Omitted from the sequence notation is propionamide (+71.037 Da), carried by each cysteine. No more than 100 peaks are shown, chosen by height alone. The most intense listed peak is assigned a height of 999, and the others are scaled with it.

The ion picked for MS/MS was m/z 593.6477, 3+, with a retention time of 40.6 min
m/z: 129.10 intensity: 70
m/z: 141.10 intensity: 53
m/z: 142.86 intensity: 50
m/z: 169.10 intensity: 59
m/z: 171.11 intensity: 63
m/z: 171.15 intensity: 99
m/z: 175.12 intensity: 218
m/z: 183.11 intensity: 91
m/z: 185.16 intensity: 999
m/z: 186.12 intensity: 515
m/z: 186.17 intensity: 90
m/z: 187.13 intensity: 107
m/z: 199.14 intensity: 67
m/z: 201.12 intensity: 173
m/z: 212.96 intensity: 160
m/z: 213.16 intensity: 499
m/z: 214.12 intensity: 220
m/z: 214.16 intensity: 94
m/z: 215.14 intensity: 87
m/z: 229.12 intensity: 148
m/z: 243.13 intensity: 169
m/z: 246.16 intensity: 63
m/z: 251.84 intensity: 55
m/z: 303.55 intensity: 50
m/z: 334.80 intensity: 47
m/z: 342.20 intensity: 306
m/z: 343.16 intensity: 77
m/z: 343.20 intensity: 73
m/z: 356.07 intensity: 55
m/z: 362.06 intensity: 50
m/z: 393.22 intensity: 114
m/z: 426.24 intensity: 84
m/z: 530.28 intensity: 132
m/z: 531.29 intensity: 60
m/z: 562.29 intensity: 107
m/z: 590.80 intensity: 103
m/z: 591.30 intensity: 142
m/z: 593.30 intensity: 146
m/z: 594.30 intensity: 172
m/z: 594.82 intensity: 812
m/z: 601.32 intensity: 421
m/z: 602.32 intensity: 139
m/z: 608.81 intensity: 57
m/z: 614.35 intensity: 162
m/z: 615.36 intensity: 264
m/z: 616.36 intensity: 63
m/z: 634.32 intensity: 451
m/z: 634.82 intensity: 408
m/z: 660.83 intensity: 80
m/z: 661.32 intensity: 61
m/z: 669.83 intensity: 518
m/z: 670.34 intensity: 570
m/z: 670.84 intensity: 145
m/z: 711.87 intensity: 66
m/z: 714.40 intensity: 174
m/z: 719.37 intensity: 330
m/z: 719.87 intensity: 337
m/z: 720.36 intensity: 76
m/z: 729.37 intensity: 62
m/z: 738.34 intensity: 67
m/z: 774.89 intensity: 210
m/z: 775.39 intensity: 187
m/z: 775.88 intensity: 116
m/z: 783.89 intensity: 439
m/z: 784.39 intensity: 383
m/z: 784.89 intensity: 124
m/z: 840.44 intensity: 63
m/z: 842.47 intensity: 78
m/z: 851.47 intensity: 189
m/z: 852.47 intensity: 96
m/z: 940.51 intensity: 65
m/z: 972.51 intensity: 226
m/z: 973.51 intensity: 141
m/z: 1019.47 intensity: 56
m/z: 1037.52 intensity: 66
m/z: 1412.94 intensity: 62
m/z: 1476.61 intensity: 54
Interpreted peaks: 175.12 [y1 +R], 246.16 [y2 +A], 393.22 [y3 +F], 530.28 [y4 +H], 601.32 [y5 +A], 714.40 [y6 +I], 851.47 [y7 +H], 426.24 [y7²⁺], 562.29 [y10²⁺ +SGQ], 590.80 [y11²⁺ +G], 634.32 [y12²⁺ +S], 669.83 [y13²⁺ +A], 719.37 [y14²⁺ +V], 783.89 [y15²⁺ +E], 840.44 [y16²⁺ +L], 213.16 [b2 +VL], 342.20 [b3 +E], 660.83 [y13-H2O²⁺], 774.89 [y15-H2O²⁺], 185.16 [a2], 171.11 [internal-VA], 201.12 [internal-EV-CO], 215.14 [internal-LE-CO], 229.12 [internal-EV], 243.13 [internal-LE], 186.17 [a2+i], 214.16 [b2+i], 343.20 [b3+i], 591.30 [y11²⁺+i], 602.32 [y5+i], 634.82 [y12²⁺+i], 670.34 [y13²⁺+i], 670.84 [y13²⁺+2i], 719.87 [y14²⁺+i], 720.36 [y14²⁺+2i], 775.39 [y15-H2O²⁺+i], 784.39 [y15²⁺+i], 784.89 [y15²⁺+2i], 852.47 [y7+i]
Plausible peptides:
1. VLEVASGSGQHIAHFAR (confidence 0.99)
PTMs: none
Mass error: -0.6 ppm
Intensity explained: 66%
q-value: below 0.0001
Measured neutral mass: 1777.921 Da

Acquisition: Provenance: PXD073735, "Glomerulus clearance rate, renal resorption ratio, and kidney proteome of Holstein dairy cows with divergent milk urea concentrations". The specimen is from Bos taurus. Recorded for this sample: strain: German Holstein; material: kidney cortex and medulla; medium: total mixed ration, 15% crude protein. The digestion used trypsin. The mass spectrometer was Q Exactive HF.